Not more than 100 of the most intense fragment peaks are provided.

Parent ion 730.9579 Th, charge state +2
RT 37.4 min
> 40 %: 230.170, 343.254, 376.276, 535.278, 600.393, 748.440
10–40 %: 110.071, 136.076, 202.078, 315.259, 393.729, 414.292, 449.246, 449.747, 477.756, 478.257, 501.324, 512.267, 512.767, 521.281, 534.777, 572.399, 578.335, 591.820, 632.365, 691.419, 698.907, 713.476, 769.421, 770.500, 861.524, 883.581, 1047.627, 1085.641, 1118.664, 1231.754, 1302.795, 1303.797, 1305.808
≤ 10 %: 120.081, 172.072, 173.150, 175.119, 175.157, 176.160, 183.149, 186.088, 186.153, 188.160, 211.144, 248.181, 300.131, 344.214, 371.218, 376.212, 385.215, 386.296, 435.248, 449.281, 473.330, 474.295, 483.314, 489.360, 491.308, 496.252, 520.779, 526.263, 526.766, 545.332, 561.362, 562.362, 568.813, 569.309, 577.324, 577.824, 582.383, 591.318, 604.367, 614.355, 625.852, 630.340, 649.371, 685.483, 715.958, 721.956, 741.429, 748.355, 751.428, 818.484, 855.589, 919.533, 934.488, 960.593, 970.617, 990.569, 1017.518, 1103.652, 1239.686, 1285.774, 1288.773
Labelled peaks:
* 376.276 = y1
* 491.308 = y2
* 578.335 = y3
* 691.419 = y4
* 748.440 = y5
* 861.524 = y6
* 960.593 = y7
* 1047.627 = y8
* 1118.664 = y9
* 343.254 = b1
* 414.292 = b2
* 501.324 = b3
* 600.393 = b4
* 713.476 = b5
* 770.500 = b6
* 883.581 = b7
* 970.617 = b8
* 1085.641 = b9
* 483.314 = b3-H2O
* 582.383 = b4-H2O
* 315.259 = a1
* 386.296 = a2
* 473.330 = a3
* 572.399 = a4
* 685.483 = a5
* 855.589 = a7
* 721.956 = precursor-H2O²⁺
* 230.170 = whole tag
Possible identities:
- (tmt)-LASVIGLSDK(tmt) 0.95
Modifications: a TMT 6/10/11-plex tag on the N-terminus and a TMT 6/10/11-plex tag on K10; Formula: C60[13C]8H119N13[15N]2O19; Monoisotopic mass: 1459.9016 Da; Precursor mass error: -0.2 ppm; Intensity explained: 49%; Cleavages seen: 9 of 9; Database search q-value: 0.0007; Neutral mass: 1459.901 Da

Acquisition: Sample source (organism): Chryseobacterium sp. P567. Sample details: strain: WX1; material: cells; time: 24 h; medium: doxycycline degradation medium. Enzymatic digestion was performed using trypsin. Setup: Orbitrap Exploris 480, HCD.